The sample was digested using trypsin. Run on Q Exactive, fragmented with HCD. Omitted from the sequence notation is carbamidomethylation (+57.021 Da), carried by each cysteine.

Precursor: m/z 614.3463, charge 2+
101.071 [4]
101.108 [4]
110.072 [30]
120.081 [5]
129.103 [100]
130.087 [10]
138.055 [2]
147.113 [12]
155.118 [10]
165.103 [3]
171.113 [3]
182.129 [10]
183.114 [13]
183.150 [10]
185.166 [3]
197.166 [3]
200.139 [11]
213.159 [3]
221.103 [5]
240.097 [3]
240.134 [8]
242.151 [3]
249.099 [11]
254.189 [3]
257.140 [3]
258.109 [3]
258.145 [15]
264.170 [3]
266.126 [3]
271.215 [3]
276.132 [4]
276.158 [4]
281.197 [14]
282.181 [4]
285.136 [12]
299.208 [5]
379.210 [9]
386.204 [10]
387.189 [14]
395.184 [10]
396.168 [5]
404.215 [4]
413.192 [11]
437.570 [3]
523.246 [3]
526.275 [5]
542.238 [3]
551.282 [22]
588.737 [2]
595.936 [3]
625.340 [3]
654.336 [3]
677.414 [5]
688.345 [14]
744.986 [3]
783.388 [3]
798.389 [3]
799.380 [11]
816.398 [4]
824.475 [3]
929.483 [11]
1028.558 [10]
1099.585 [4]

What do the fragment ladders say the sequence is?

The precursor's neutral mass is 1226.678 Da, given m/z 614.3463 and charge 2+.

With water plus a proton (19.018) as the starting point, the y ladder from the C-terminus reads:
y1 147.113: +128.095 = K
y2 276.158: +129.045 = E
y3 404.215: +128.057 = Q
y4 551.282: +147.067 = F
y5 688.345: +137.063 = H
y6 816.398: +128.053 = Q
y7 929.483: +113.085 = L/I
y8 1028.558: +99.075 = V
y9 1099.585: +71.027 = A
MH+ minus the last y ion: 128.10 = K

b series, reading in from the N-terminus, initial value a proton (1.007):
b2 200.139: +199.132 = perhaps A + K (order unknown)
b3 299.208: +99.069 = V
b? 677.414: +378.206 = residues left unassigned
b? 824.475: +147.061 = F
From the last b ion to the whole peptide (MH+ - H2O): 385.20 = residues left unassigned

Matched to KAVIQHFQEK, 1226.677 Da calc. Telling L from I takes more than these masses.

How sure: secure, 99%
Explained peaks:
y1	147.11
y2	276.16
y3	404.22
y4	551.28
y5	688.35
y6	816.40
y7	929.48
y8	1028.56
y9	1099.59
b2	200.14
b3	299.21
b6	677.41
b7	824.48
y1-18	129.10
y1-17	130.09
y2-18	258.15
y3-18	386.20
y3-17	387.19
y6-18	798.39
y6-17	799.38
b2-18	182.13
b2-17	183.11
b3-18	281.20
b3-17	282.18
a1	101.11
a3	271.22
internal-AV	171.11
internal-VI-28	185.17
internal-VI	213.16
internal-QE-18	240.10
internal-IQ	242.15
internal-HF-28	257.14
internal-QE	258.11
internal-QH	266.13
internal-FQ	276.13
internal-HF	285.14
internal-IQH	379.21
internal-QHF	413.19
internal-IQHF	526.28
internal-HFQE	542.24
imm(Q)	101.07
imm(H)	110.07
imm(F)	120.08